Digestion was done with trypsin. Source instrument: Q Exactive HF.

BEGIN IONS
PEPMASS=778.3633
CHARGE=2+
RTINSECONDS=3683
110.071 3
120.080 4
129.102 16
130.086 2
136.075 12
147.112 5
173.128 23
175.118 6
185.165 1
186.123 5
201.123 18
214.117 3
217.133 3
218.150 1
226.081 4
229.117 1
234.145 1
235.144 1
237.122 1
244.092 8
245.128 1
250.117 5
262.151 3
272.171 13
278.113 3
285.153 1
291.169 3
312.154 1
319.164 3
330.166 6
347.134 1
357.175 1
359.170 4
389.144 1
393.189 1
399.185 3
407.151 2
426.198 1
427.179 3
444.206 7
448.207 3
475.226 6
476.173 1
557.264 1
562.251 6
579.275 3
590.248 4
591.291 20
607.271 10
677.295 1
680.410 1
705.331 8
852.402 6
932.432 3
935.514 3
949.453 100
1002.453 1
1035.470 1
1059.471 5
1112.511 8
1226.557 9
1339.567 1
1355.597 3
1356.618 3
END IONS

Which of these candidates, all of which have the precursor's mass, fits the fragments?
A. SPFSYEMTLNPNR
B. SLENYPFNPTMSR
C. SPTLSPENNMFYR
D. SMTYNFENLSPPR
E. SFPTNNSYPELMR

Candidate B, SLENYPFNPTMSR.

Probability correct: 99%
Fragment ions:
| m/z | ion |
|---|---|
| 949.453 | y8 |
| 173.128 | a2 |
| 591.291 | y5 |
| 201.123 | b2 |
| 136.075 | immonium Y |
| 607.271 | b5 |
| 1226.557 | y10 |
| 1112.511 | y9 |
| 244.092 | EN internal |
| 705.331 | y6 |
| 444.206 | b4 |
| 330.166 | b3 |
| 175.118 | y1 |
| 852.402 | y7 |
| 475.226 | y8^2+ |
| 250.117 | NY-28 internal |
| 590.248 | b5-17 |
| 359.170 | PFN internal |
| 226.081 | EN-18 internal |
| 120.080 | immonium F |
| 579.275 | a5 |
| 1355.597 | y11 |
| 262.151 | y2 |
| 278.113 | NY internal |
| 932.432 | y8-17 |
| 427.179 | b4-17 |
| 217.133 | PF-28 internal |
| 245.128 | PF internal |
| 393.189 | y3 |
| 312.154 | b3-18 |
| 357.175 | LEN internal |
| 426.198 | b4-18 |